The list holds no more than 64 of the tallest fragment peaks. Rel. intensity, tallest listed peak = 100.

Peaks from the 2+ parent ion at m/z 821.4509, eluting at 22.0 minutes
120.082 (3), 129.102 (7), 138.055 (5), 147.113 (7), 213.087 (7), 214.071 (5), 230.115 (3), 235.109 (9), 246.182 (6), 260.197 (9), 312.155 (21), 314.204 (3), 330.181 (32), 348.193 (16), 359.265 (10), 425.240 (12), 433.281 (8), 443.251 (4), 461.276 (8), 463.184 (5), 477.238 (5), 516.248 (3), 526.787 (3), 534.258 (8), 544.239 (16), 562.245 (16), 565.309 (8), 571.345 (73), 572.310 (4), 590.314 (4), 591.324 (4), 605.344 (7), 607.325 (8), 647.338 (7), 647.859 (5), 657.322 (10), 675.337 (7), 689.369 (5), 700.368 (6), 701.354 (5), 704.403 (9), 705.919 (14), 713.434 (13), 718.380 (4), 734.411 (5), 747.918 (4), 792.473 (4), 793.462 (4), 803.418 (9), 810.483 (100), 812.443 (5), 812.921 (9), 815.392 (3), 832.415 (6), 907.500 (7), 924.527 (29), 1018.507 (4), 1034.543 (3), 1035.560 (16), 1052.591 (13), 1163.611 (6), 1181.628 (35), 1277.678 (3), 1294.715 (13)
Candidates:
* FSIIEQNPPAGNKVK: 99%
Modified residues: none | Calculated monoisotopic mass: 1640.8886 Da | Error: -0.8 ppm | Explained intensity: 58% | Bond coverage: 10 of 14
Peak assignments:
120.082: F immonium
129.102: y1-H2O
147.113: y1
235.109: b2
246.182: y2
330.181: b3-H2O
348.193: b3
433.281: a4
443.251: internal-SIIE
461.276: b4
565.309: internal-PPAGNK
572.310: b5-H2O
590.314: b5
591.324: y11 2+
647.859: y12 2+
700.368: b6-H2O
701.354: b6-NH3
704.403: y13 2+
713.434: y7
718.380: b6
747.918: y14 2+
793.462: y8-NH3
810.483: y8
812.443: precursor-H2O 2+
815.392: b7-NH3
832.415: b7
907.500: y9-NH3
924.527: y9
1035.560: y10-NH3
1052.591: y10
1163.611: y11-H2O
1181.628: y11
1277.678: y12-NH3
1294.715: y12

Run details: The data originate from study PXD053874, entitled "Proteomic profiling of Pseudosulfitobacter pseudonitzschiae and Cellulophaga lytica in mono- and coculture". Species listed for the study: Cellulophaga lytica and Pseudosulfitobacter pseudonitzschiae. Cells harvested from RMAR agar plates, lysed in SDS/DTT buffer by sonication, digested using protein aggregation capture on microparticles; nano-LC (nLC1000) Orbitrap Exploris 480 data-dependent MS/MS, label-free quantification with MaxQuant. Conditions of this sample: material: cells from agar colonies; medium: RMAR agar (1.2% agar). Proteolysis: trypsin. Acquired on Orbitrap Exploris 480 with HCD.